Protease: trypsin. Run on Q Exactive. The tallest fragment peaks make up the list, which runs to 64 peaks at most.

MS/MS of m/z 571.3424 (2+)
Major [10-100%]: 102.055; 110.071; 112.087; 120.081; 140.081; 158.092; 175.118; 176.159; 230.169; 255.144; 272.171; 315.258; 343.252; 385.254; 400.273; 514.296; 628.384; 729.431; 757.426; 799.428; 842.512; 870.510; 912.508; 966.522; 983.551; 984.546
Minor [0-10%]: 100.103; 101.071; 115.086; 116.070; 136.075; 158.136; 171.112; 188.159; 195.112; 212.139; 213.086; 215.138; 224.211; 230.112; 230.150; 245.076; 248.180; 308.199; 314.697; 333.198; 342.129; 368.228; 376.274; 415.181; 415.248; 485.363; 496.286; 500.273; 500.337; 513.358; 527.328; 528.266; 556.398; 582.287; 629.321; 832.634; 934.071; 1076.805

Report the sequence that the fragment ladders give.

The neutral mass of the precursor (m/z 571.3424, 2+) is 1140.670 Da.

From a start of water plus a proton (19.018), the y ions read from the C-terminal end:
y1 175.118: +156.100 = R
y2 272.171: +97.053 = P
y3 385.254: +113.083 = L/I
y4 514.296: +129.042 = E
y5 629.321: +115.025 = D
y7 799.428: +170.107 = maybe A + V, or G + L/I; order not shown
From the last y ion to the whole peptide (MH+): 342.25 = L/I with the terminal +229.16

With a proton (1.007) as the starting point, the b ladder from the N-terminus reads:
b1 343.252: +342.245 = L/I with the terminal +229.16
b2 400.273: +57.021 = G
b3 513.358: +113.085 = L/I
b4 628.384: +115.026 = D
b5 757.426: +129.042 = E
b6 870.510: +113.084 = L/I
Step from the last b ion to MH+ less water: 253.16 = maybe P + R; order not shown

Record: peptide (+229.16)-IGIDELPR, matched; mass 1140.671 Da, calculated. The mass differences alone cannot distinguish L from I.

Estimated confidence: 0.99
Peak annotations: 102.055 is imm(E); 112.087 is imm(R-NH3); 158.092 is y(1)-NH3; 171.112 is internal-GI; 175.118 is y(1); 230.169 is whole tag; 245.076 is internal-DE; 255.144 is y(2)-NH3; 272.171 is y(2); 315.258 is a(1); 343.252 is b(1); 368.228 is y(3)-NH3; 385.254 is y(3); 400.273 is b(2); 415.181 is internal-GIDE; 485.363 is a(3); 496.286 is y(4)-H2O; 513.358 is b(3); 514.296 is y(4); 628.384 is b(4); 629.321 is y(5); 729.431 is a(5); 757.426 is b(5); 799.428 is y(7); 842.512 is a(6); 870.510 is b(6)